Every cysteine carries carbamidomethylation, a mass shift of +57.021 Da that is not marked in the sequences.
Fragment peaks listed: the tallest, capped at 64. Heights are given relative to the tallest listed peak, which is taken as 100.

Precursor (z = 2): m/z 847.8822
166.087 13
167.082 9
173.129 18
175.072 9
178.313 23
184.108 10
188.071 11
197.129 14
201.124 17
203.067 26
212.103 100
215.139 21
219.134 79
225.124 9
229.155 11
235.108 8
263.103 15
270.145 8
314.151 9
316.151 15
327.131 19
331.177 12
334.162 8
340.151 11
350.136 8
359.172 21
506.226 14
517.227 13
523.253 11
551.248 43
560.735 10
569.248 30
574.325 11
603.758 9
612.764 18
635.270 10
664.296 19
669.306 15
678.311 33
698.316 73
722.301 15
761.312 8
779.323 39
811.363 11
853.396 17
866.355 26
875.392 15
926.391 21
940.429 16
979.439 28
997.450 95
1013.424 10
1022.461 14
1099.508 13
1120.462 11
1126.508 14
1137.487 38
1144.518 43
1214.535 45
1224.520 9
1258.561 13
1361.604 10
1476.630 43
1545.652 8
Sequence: [Gln->pyro-Glu]-QIDPNFGSKEDFDSL
Assignment confidence: 0.99
Alternatives: none
Mods: cyclisation to pyroglutamate on the N-terminus; Molecular formula: C75H107N17O28; Monoisotopic mass: 1693.7471 Da; Explained intensity: 65%; Bonds covered: 11 of 14; From protein: Amino acid transporter heavy chain SLC3A2 (SLC3A2, P08195); Protein's organism: Homo sapiens; Precursor neutral mass: 1693.750 Da
Peak assignments: {"175.072": "internal DS-CO", "184.108": "internal PN-CO", "197.129": "a2", "201.124": "y2-H2O", "203.067": "internal DS", "212.103": "internal PN", "219.134": "y2", "225.124": "b2", "235.108": "internal DF-CO", "263.103": "internal DF", "316.151": "y3-H2O", "327.131": "internal DPN", "334.162": "y3", "340.151": "b3", "350.136": "internal FDS", "359.172": "internal PNF", "523.253": "a5", "551.248": "b5", "669.306": "y12-H2O^2", "678.311": "y12^2", "698.316": "b6", "853.396": "y7", "940.429": "y8", "979.439": "y9-H2O", "997.450": "y9", "1099.508": "b10", "1126.508": "y10-H2O", "1144.518": "y10", "1214.535": "b11", "1258.561": "y11", "1361.604": "b12", "1476.630": "b13", "1545.652": "b14-H2O"}

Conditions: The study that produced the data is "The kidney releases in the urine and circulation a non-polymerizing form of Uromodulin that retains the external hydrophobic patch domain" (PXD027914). This sample is of Homo sapiens origin. Sample conditions: method: Orbitrap Fusion Lumos, chymotrypsin digest, EThcD. The digestion used chymotrypsin. Fragmentation | HCD.